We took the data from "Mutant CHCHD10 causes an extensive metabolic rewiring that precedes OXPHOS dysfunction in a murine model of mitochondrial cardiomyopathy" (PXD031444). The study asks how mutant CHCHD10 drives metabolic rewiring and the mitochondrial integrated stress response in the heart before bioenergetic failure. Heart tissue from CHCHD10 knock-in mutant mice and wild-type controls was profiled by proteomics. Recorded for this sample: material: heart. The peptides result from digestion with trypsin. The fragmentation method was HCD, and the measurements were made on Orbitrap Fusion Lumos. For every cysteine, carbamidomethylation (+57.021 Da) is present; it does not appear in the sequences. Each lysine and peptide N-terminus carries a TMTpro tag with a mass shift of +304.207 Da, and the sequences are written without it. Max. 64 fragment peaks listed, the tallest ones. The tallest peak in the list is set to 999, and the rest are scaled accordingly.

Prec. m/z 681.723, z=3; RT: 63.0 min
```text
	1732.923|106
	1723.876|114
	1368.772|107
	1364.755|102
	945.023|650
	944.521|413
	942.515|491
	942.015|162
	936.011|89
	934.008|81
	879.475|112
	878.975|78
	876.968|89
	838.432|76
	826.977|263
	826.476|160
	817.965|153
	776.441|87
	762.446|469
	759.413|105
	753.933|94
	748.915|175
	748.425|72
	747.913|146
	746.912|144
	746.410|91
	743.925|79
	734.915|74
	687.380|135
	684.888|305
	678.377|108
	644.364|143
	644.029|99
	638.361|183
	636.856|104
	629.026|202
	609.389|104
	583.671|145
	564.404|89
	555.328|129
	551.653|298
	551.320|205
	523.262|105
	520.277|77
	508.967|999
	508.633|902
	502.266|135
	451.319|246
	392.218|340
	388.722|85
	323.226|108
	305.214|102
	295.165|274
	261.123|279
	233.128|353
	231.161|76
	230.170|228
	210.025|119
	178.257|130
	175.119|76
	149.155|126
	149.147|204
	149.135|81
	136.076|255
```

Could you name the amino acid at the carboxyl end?
Leucine or isoleucine, symbol L/I.

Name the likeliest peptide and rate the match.
RWELSKDQPYL (0.99)

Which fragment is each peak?
immonium Y 136.076, b1²⁺ 231.161, y2 295.165, intact tag 305.214, b3²⁺ 388.722, y3 392.218, y4-H2O 502.266, y4 520.277, b7-NH3²⁺ 753.933, b3-NH3 759.413, b7²⁺ 762.446, b3 776.441, b8-NH3²⁺ 817.965, b8²⁺ 826.476, b8²⁺ 13C 826.977

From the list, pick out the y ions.
y2, y3 and y4.

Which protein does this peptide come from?
NADH dehydrogenase [ubiquinone] 1 alpha subcomplex subunit 7 (Ndufa7, Q9Z1P6), residues 103 to 113.

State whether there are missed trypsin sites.
2, namely after R1 and K6.

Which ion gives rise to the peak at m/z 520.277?
m/z: 520.277 | Ion: y4 | Description: the last 4 residues (QPYL), charge 1+